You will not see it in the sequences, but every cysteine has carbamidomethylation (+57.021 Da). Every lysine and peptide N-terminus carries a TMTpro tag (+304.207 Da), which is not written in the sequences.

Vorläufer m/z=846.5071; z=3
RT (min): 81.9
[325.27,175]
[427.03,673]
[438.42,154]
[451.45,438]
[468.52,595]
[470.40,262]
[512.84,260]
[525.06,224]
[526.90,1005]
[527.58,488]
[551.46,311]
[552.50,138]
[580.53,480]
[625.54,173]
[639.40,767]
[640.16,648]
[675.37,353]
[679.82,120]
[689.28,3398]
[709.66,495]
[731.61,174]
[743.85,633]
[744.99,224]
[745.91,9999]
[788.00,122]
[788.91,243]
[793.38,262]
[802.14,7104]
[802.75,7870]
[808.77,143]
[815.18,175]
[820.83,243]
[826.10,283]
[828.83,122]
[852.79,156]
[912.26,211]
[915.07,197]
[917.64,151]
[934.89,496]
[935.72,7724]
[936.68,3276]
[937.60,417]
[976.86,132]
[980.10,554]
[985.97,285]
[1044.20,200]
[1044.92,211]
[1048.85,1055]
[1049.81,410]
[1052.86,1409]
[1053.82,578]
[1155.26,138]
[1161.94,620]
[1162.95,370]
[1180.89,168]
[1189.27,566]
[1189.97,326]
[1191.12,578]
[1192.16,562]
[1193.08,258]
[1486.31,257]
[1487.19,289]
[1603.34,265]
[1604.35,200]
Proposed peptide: KDSIPQVLLPEEEK
Estimated probability: 99%
Monoisotopic mass: 2536.4934 Da
Precursor mass error: +2.4 ppm
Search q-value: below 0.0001
Species: Homo sapiens
Order not shown by the fragments: K1-D2, S3-I4, P5-V7, P10-E12
Assignments:
- 427.03: b2²⁺
- 451.45: y1
- 468.52: y5²⁺
- 525.06: y6²⁺
- 526.90: b4²⁺
- 580.53: y2
- 689.28: b7²⁺
- 743.85: y10²⁺
- 745.91: b8²⁺
- 793.38: b9-H2O²⁺
- 802.14: b9²⁺
- 852.79: b2
- 935.72: y5
- 936.68: y5 isotope
- 1044.20: b13²⁺
- 1048.85: y6
- 1049.81: y6 isotope
- 1052.86: b4
- 1053.82: b4 isotope
- 1161.94: y7
- 1162.95: y7 isotope
- 1603.34: b9
- 1604.35: b9 isotope

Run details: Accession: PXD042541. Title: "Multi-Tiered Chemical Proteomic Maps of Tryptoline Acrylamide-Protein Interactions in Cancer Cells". The sample analysed here came from Homo sapiens. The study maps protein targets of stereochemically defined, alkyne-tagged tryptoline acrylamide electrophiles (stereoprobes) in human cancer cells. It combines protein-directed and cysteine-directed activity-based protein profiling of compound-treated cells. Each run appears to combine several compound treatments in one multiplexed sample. Experimental condition: strain: Ramos; material: cells. The peptides come from proteins digested with trypsin. MS2 fragmentation method: CID. Fragment masses are of low resolution, good to about 0.5 m/z.